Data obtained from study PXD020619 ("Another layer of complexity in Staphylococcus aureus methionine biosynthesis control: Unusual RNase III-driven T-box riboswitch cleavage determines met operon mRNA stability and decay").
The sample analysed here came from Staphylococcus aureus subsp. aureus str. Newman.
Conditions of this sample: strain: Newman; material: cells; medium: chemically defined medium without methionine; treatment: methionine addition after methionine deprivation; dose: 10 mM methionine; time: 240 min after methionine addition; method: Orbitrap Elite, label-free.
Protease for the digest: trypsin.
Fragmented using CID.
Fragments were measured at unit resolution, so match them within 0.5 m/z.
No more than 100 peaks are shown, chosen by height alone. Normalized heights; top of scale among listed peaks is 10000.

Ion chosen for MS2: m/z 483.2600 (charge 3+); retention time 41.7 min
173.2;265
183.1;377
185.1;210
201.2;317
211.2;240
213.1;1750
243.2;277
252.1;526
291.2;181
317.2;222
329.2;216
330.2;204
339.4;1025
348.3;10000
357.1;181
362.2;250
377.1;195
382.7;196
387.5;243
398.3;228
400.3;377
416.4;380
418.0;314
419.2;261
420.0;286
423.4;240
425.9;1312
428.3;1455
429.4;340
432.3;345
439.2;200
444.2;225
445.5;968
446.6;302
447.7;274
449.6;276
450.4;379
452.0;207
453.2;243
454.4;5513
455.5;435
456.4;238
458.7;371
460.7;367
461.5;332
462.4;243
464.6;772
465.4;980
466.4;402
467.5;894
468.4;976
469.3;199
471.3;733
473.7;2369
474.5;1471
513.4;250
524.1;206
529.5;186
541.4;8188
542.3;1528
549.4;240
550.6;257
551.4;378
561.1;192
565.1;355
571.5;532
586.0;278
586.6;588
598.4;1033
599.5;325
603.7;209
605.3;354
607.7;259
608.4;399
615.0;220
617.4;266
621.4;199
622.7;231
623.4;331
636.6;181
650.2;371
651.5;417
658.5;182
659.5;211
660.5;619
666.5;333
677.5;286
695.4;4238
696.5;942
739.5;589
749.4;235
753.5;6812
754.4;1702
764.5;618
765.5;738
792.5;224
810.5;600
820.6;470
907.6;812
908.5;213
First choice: [Carbamidomethyl]-RDVLPDPIHNSK (prob. 65%) / RD[Carbamidomethyl]VLPDPIHNSK (prob. 10%)
Measured neutral mass: 1446.758 Da
Fragment matches (top candidate):
m/z 329.2: b2
m/z 339.4: y6-H2O^2
m/z 348.3: y3 or y6^2
m/z 425.9: b7^2
m/z 428.3: b3
m/z 429.4: b3 M+1
m/z 445.5: y8-H2O^2
m/z 454.4: y8^2
m/z 541.4: b4
m/z 542.3: b4 M+1
m/z 598.4: y5
m/z 599.5: y5 M+1
m/z 695.4: y6
m/z 696.5: y6 M+1
m/z 753.5: b6
m/z 754.4: b6 M+1
m/z 810.5: y7
m/z 907.6: y8
m/z 908.5: y8 M+1